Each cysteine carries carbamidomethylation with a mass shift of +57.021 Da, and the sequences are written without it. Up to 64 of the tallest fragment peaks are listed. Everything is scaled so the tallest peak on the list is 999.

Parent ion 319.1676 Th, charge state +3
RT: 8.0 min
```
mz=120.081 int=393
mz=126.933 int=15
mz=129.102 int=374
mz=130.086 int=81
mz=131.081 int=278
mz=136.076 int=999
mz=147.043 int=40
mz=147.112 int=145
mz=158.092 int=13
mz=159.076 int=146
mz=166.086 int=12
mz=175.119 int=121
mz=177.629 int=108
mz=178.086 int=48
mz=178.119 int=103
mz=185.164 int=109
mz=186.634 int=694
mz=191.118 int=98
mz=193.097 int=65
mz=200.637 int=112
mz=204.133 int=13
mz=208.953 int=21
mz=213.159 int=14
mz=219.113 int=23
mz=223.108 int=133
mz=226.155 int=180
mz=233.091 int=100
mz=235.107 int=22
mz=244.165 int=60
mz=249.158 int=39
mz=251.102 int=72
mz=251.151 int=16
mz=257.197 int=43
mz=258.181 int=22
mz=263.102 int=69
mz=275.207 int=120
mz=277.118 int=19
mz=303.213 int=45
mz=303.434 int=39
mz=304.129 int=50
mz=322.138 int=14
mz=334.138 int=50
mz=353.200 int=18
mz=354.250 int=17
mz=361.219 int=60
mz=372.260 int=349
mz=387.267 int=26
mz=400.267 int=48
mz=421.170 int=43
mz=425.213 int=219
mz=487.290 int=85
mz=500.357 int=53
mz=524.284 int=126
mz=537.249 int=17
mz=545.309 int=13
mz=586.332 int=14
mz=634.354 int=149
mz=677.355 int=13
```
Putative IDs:
  YSAFDPKK - 99%
Molecular formula: C45H66N10O13
Mass error: -0.1 ppm
Share of listed intensity explained: 76%
Bond coverage: 6 of 7
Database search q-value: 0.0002
Protein match: Uncharacterized protein (AWC38_SpisGene17102, A0A2B4RQC4)
Order taken from the database: Y1-S2
Fragment annotation: 147.112 is y1, 275.207 is y2, 372.260 is y3, 186.634 is y3^2, 487.290 is y4, 634.354 is y5, 353.200 is y6^2, 251.102 is b2, 322.138 is b3, 129.102 is y1-18, 130.086 is y1-17, 257.197 is y2-18, 258.181 is y2-17, 354.250 is y3-18, 178.119 is y3-17^2, 233.091 is b2-18, 304.129 is b3-18, 223.108 is a2, 131.081 is internal SA-28, 159.076 is internal SA, 191.118 is internal AF-28, 219.113 is internal AF, 226.155 is internal PK, 235.107 is internal FD-28, 263.102 is internal FD, 334.138 is internal AFD, 421.170 is internal SAFD, 120.081 is imm F, 136.076 is imm Y

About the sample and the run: Species: Stylophora pistillata. Sample details: material: whole body tissue; treatment: seawater pCO2 ~940 ppm; time: 62 days; medium: seawater at 28 C; method: Q Exactive HF, label-free. Enzyme: trypsin. The experiment used HCD for fragmentation.